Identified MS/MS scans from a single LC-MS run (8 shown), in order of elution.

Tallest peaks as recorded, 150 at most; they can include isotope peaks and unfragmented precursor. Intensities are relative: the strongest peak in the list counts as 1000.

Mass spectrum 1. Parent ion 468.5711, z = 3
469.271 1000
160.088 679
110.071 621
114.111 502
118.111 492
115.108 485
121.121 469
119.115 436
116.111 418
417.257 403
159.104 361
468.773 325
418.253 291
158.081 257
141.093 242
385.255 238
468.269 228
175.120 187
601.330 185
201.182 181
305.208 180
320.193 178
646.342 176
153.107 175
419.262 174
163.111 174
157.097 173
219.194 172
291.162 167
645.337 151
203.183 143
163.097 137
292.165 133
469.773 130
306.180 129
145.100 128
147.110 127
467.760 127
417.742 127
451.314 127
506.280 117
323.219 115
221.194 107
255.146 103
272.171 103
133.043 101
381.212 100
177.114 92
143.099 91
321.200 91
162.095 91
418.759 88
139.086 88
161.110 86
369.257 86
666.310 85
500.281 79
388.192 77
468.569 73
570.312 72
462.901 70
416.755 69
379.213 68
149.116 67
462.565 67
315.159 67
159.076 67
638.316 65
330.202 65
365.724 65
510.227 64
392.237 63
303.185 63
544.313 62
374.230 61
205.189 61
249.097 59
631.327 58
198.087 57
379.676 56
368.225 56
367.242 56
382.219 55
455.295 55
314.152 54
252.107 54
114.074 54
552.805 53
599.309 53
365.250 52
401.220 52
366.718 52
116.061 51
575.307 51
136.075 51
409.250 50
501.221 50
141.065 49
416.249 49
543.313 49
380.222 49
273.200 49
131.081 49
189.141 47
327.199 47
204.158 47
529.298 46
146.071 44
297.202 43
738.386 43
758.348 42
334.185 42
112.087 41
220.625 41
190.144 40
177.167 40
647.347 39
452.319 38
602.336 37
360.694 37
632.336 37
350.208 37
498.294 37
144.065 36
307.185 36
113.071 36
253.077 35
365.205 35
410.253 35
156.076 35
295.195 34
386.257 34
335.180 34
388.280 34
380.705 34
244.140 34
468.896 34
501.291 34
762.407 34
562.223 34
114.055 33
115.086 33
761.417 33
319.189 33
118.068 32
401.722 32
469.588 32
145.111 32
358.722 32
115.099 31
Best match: (itraq8)-SNC(cam)HTDIPR [0.99]
Precursor error: -1.1 ppm
Fragment ions: 110.071 = imm. H, 112.087 = imm. R-NH3, 114.111 = reporter, 115.108 = reporter, 116.111 = reporter, 118.111 = reporter, 119.115 = reporter, 121.121 = reporter, 133.043 = imm. C(cam), 175.120 = y1, 255.146 = y2-NH3, 272.171 = y2, 360.694 = y6-H2O++, 367.242 = y3-H2O, 368.225 = y3-NH3, 385.255 = y3, 386.257 = y3 13C, 392.237 = b1, 462.565 = precursor-H2O+++, 462.901 = precursor-NH3+++, 468.569 = precursor+++, 500.281 = y4, 501.221 = b6-H2O++, 506.280 = b2, 510.227 = b6++, 601.330 = y5, 602.336 = y5 13C, 638.316 = a3, 666.310 = b3, 738.386 = y6

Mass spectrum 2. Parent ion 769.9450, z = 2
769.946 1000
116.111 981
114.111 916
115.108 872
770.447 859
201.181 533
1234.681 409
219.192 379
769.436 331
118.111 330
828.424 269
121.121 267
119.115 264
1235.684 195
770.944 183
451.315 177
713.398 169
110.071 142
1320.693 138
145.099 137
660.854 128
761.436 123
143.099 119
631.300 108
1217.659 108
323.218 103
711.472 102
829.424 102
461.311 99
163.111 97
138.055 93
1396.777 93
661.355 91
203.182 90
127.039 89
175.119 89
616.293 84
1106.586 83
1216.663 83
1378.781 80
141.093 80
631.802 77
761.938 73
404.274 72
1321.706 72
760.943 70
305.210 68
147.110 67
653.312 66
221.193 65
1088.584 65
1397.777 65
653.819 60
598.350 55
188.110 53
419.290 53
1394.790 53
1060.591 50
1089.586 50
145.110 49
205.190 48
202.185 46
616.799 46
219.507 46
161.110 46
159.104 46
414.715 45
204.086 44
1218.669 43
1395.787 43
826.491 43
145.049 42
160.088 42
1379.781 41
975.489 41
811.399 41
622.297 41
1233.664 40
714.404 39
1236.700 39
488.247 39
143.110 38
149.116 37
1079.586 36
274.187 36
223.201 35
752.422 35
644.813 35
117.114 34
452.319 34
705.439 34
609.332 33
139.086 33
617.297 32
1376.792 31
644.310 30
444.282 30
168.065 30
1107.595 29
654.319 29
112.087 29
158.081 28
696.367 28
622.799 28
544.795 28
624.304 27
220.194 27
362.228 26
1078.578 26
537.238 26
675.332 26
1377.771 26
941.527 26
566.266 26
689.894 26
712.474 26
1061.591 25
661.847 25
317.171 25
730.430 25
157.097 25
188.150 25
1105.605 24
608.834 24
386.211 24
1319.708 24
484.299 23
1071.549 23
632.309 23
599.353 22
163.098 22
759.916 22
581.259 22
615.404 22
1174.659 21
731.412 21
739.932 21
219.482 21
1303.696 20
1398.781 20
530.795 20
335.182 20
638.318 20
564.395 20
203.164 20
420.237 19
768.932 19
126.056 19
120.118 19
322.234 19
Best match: (itraq8)-RHDDFLK(itraq8) [0.99]
Precursor error: -4.7 ppm
Fragment ions: 110.071 = imm. H, 112.087 = imm. R-NH3, 114.111 = reporter, 115.108 = reporter, 116.111 = reporter, 117.114 = reporter, 118.111 = reporter, 119.115 = reporter, 120.118 = reporter, 121.121 = reporter, 305.210 = intact tag, 414.715 = b4++, 451.315 = y1, 452.319 = y1 13C, 461.311 = b1, 488.247 = b5++, 530.795 = y6-H2O++, 544.795 = b6++, 564.395 = y2, 696.367 = b3-NH3, 711.472 = y3, 712.474 = y3 13C, 713.398 = b3, 714.404 = b3 13C, 760.943 = precursor-H2O++, 761.436 = precursor-NH3++, 761.938 = precursor-NH3++ 13C, 769.946 = precursor++, 770.447 = precursor++ 13C, 770.944 = precursor++ 13C2, 811.399 = b4-NH3, 826.491 = y4, 828.424 = b4, 829.424 = b4 13C, 941.527 = y5, 975.489 = b5, 1071.549 = b6-NH3, 1078.578 = y6, 1088.584 = b6, 1089.586 = b6 13C

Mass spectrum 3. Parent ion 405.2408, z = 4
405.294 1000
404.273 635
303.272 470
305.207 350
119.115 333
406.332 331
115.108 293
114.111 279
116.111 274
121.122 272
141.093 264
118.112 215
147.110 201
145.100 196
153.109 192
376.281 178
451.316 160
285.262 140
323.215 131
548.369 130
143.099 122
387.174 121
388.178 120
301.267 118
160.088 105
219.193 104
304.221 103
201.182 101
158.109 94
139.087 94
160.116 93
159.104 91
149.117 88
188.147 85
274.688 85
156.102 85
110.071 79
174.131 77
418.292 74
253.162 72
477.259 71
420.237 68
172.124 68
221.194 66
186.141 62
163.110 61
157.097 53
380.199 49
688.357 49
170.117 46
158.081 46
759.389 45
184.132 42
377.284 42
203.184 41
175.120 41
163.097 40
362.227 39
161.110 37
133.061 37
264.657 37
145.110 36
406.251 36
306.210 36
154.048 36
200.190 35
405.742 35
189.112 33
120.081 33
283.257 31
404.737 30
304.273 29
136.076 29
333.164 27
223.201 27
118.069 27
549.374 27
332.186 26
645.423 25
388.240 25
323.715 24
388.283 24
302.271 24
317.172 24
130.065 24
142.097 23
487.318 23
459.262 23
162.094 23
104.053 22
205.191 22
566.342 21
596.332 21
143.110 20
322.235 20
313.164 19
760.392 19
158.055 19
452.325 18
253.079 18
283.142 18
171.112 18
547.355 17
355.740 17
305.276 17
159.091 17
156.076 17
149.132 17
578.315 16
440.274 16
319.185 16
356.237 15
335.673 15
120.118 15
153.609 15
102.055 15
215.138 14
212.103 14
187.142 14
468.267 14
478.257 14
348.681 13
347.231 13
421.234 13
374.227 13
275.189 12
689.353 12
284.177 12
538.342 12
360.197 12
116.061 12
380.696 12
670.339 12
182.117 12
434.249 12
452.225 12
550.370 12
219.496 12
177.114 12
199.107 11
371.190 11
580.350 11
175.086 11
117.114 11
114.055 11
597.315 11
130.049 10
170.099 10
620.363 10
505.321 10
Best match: (itraq8)-DGPNALTPPK(itraq8) [0.90]
Precursor error: -0.4 ppm
Fragment ions: 114.111 = reporter, 115.108 = reporter, 116.111 = reporter, 117.114 = reporter, 118.112 = reporter, 119.115 = reporter, 120.118 = reporter, 121.122 = reporter, 274.688 = y2++, 275.189 = y2++ 13C, 323.215 = y3++, 323.715 = y3++ 13C, 420.237 = b1, 451.316 = y1, 477.259 = b2, 548.369 = y2, 549.374 = y2 13C, 645.423 = y3, 670.339 = b4-H2O, 688.357 = b4, 689.353 = b4 13C, 759.389 = b5, 760.392 = b5 13C

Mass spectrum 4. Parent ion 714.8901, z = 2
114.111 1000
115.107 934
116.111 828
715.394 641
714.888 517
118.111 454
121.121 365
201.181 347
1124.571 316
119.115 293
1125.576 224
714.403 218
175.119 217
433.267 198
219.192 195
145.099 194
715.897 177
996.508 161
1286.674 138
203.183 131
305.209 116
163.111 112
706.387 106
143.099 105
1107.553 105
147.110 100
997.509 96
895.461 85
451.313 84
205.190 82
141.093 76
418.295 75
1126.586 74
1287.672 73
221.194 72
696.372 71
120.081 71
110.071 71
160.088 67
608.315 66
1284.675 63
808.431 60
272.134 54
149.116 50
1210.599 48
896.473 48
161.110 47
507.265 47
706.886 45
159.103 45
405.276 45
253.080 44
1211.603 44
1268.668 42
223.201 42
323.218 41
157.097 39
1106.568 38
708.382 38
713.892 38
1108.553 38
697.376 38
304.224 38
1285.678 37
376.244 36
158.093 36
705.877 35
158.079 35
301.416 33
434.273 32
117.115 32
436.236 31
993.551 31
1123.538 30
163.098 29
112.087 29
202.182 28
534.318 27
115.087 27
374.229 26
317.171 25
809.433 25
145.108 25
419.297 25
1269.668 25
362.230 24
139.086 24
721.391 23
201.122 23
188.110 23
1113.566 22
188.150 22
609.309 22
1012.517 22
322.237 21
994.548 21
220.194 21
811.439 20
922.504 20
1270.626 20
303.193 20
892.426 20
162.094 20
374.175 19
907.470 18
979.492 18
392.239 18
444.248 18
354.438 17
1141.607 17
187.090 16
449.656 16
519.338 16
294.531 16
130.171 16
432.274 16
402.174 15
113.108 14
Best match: (itraq8)-QTSSLTAFNR [0.99]
Precursor error: -1.3 ppm
Fragment ions: 112.087 = imm. R-NH3, 113.108 = reporter, 114.111 = reporter, 115.107 = reporter, 116.111 = reporter, 117.115 = reporter, 118.111 = reporter, 119.115 = reporter, 121.121 = reporter, 158.093 = y1-NH3, 175.119 = y1, 272.134 = y2-NH3, 405.276 = a1, 433.267 = b1, 434.273 = b1 13C, 507.265 = y4, 534.318 = b2, 608.315 = y5, 705.877 = precursor-H2O++, 708.382 = b4, 714.888 = precursor++, 715.394 = precursor++ 13C, 715.897 = precursor++ 13C2, 721.391 = y6, 808.431 = y7, 809.433 = y7 13C, 895.461 = y8, 922.504 = b6, 979.492 = y9-NH3, 993.551 = b7, 994.548 = b7 13C, 996.508 = y9, 997.509 = y9 13C

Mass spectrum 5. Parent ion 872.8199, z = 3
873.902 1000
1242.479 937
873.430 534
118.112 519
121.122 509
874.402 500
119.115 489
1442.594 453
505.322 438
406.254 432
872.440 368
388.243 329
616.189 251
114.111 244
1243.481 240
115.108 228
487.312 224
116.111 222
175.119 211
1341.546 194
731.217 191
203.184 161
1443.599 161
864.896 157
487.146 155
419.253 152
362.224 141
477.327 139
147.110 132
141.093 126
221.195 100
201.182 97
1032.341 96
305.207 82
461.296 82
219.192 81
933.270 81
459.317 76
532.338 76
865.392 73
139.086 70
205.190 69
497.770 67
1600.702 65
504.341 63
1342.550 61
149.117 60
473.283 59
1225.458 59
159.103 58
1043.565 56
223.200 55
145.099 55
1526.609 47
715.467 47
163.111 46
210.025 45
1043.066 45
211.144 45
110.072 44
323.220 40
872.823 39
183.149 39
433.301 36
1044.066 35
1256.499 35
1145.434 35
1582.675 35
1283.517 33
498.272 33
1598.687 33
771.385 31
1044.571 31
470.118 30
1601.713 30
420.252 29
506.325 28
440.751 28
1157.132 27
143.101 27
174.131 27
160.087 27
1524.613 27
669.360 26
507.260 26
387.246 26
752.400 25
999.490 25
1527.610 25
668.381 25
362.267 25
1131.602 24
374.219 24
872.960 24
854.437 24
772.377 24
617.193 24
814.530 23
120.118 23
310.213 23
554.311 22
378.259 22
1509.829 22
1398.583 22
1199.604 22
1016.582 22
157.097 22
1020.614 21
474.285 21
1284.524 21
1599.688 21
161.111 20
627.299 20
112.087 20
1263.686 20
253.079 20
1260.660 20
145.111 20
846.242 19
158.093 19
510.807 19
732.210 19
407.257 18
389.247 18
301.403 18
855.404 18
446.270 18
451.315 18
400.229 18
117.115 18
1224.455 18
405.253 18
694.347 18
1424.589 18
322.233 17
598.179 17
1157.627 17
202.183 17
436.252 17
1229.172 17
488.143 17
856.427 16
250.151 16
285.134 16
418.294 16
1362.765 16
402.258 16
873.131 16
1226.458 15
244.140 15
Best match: (itraq8)-NIPGGHNLFVQDK(itraq8)DVAQR [0.90]
Precursor error: -0.6 ppm
Fragment ions: 110.072 = imm. H, 112.087 = imm. R-NH3, 114.111 = reporter, 115.108 = reporter, 116.111 = reporter, 117.115 = reporter, 118.112 = reporter, 119.115 = reporter, 120.118 = reporter, 121.122 = reporter, 158.093 = y1-NH3, 175.119 = y1, 374.219 = y3, 419.253 = b1, 420.252 = b1 13C, 440.751 = b6++, 473.283 = y4, 474.285 = y4 13C, 497.770 = b7++, 498.272 = b7++ 13C, 504.341 = a2, 510.807 = y6++, 532.338 = b2, 554.311 = b8++, 668.381 = b10-H2O++, 872.823 = precursor+++, 1020.614 = y6, 1043.066 = y16++, 1043.565 = y16++ 13C, 1044.066 = y16++ 13C2, 1044.571 = y16++ 13C3, 1263.686 = y8, 1362.765 = y9, 1509.829 = y10

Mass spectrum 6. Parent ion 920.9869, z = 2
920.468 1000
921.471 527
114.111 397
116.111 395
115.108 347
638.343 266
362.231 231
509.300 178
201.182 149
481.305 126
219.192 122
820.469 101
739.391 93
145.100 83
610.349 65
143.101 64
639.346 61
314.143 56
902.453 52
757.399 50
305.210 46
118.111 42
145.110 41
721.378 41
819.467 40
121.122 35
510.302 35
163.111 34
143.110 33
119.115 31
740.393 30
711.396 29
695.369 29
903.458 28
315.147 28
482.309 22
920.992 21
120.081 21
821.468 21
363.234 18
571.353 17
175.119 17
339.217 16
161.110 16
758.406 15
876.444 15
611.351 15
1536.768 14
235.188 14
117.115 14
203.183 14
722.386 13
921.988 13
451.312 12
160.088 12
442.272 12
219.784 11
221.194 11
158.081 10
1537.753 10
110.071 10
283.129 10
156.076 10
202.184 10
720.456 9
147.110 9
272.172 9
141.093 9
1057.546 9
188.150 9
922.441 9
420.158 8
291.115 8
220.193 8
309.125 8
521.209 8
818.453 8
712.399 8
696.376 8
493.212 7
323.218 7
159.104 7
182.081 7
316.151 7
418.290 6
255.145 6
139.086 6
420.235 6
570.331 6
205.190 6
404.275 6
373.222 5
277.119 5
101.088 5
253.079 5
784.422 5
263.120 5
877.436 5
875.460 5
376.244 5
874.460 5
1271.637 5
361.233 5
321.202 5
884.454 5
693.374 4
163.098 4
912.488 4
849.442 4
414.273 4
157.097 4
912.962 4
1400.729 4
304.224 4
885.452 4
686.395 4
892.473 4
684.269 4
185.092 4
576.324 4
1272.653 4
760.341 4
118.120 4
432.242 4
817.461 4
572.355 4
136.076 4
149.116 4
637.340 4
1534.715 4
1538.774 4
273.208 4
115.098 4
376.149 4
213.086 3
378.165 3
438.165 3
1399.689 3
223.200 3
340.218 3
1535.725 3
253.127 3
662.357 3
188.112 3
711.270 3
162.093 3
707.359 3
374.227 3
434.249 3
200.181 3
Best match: (itraq8)-HQVDIEEDSLVPR [0.90]
Precursor error: -2.2 ppm
Fragment ions: 110.071 = imm. H, 114.111 = reporter, 115.108 = reporter, 116.111 = reporter, 117.115 = reporter, 118.111 = reporter, 118.120 = reporter, 119.115 = reporter, 121.122 = reporter, 175.119 = y1, 255.145 = y2-NH3, 272.172 = y2, 305.210 = intact tag, 414.273 = a1, 442.272 = b1, 570.331 = b2, 571.353 = y5, 572.355 = y5 13C, 686.395 = y6, 784.422 = b4, 912.488 = precursor-NH3++, 920.992 = precursor++, 1057.546 = y9, 1271.637 = y11, 1399.689 = y12

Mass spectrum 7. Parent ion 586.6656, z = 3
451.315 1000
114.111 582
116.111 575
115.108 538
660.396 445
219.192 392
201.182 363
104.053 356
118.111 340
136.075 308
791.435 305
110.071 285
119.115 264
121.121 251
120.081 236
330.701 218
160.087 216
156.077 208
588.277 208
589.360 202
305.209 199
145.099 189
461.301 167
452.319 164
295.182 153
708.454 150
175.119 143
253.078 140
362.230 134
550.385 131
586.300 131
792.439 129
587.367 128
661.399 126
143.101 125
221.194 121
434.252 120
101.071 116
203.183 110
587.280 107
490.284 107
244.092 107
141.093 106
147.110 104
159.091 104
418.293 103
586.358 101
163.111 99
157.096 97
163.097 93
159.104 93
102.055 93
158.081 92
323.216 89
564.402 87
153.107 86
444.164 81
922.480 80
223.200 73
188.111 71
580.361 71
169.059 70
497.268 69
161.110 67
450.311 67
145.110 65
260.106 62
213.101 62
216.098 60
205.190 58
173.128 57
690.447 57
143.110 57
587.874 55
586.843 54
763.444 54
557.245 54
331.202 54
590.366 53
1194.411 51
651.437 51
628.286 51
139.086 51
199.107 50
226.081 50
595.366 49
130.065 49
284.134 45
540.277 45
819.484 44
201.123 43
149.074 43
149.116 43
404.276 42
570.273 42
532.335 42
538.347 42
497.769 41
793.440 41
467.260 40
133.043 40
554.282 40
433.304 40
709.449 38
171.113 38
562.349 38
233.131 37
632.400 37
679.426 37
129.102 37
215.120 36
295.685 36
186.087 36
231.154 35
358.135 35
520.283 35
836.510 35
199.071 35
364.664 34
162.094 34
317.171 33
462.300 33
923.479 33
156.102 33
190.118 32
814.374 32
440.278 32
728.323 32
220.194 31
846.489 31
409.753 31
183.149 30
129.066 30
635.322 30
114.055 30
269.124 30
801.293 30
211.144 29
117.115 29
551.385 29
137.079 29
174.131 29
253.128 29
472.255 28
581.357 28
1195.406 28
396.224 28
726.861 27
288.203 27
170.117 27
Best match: (itraq8)-GVQAMMQGTVK(itraq8) [0.99]
Precursor error: -2.2 ppm
Fragment ions: 101.071 = imm. Q, 104.053 = imm. M, 114.111 = reporter, 115.108 = reporter, 116.111 = reporter, 117.115 = reporter, 118.111 = reporter, 119.115 = reporter, 121.121 = reporter, 362.230 = b1, 409.753 = y5-H2O++, 433.304 = a2, 451.315 = y1, 452.319 = y1 13C, 461.301 = b2, 550.385 = y2, 551.385 = y2 13C, 589.360 = b3, 590.366 = b3 13C, 632.400 = a4, 651.437 = y3, 660.396 = b4, 661.399 = b4 13C, 690.447 = y4-H2O, 708.454 = y4, 763.444 = a5, 791.435 = b5, 792.439 = b5 13C, 793.440 = b5 13C2, 819.484 = y5-NH3, 836.510 = y5, 922.480 = b6, 923.479 = b6 13C

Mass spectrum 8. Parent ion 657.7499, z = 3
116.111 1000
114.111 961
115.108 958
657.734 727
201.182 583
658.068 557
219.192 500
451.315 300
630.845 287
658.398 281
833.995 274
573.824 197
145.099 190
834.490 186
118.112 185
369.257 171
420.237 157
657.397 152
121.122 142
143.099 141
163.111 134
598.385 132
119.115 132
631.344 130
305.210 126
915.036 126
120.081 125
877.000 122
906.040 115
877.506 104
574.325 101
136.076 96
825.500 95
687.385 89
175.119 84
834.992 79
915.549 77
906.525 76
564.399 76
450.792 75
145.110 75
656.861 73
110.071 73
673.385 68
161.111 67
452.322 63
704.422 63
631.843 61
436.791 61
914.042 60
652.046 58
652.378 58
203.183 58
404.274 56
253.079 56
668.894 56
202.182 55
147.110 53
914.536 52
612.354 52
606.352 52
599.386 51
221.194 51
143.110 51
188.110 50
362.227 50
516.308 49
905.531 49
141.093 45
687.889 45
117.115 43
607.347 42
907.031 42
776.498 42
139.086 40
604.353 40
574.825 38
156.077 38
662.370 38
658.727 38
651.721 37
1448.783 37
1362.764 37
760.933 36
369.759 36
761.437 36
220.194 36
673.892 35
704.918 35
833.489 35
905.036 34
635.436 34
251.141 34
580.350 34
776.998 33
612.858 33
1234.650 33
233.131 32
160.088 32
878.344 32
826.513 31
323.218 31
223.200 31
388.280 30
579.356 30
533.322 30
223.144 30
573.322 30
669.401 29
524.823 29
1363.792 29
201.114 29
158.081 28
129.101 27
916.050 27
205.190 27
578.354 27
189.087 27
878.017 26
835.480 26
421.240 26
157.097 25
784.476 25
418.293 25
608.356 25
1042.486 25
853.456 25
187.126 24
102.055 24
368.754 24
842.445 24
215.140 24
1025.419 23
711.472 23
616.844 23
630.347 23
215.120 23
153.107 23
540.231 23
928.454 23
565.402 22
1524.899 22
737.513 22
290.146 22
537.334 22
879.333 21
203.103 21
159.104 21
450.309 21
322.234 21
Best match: (itraq8)-DLEK(itraq8)ELALK(itraq8) [0.90]
Precursor error: +5.0 ppm
Fragment ions: 102.055 = imm. E, 114.111 = reporter, 115.108 = reporter, 116.111 = reporter, 117.115 = reporter, 118.112 = reporter, 119.115 = reporter, 121.122 = reporter, 305.210 = intact tag, 420.237 = b1, 421.240 = b1 13C, 451.315 = y1, 452.322 = y1 13C, 533.322 = b2, 564.399 = y2, 565.402 = y2 13C, 612.354 = b5++, 612.858 = b5++ 13C, 635.436 = y3, 662.370 = b3, 668.894 = b6++, 669.401 = b6++ 13C, 704.422 = b7++, 704.918 = b7++ 13C, 776.498 = y8++, 776.998 = y8++ 13C

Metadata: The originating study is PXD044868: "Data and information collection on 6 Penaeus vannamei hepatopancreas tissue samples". The sample derives from Penaeus vannamei. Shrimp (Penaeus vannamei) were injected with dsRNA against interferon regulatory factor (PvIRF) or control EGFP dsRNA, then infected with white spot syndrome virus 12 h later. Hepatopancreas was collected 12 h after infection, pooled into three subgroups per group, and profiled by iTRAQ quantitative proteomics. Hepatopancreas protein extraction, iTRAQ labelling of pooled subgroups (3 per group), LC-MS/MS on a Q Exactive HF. Experimental condition: material: hepatopancreas; treatment: white spot syndrome virus infection; time: 12 h post infection. Digestion protease: trypsin. Instrument: Q Exactive HF.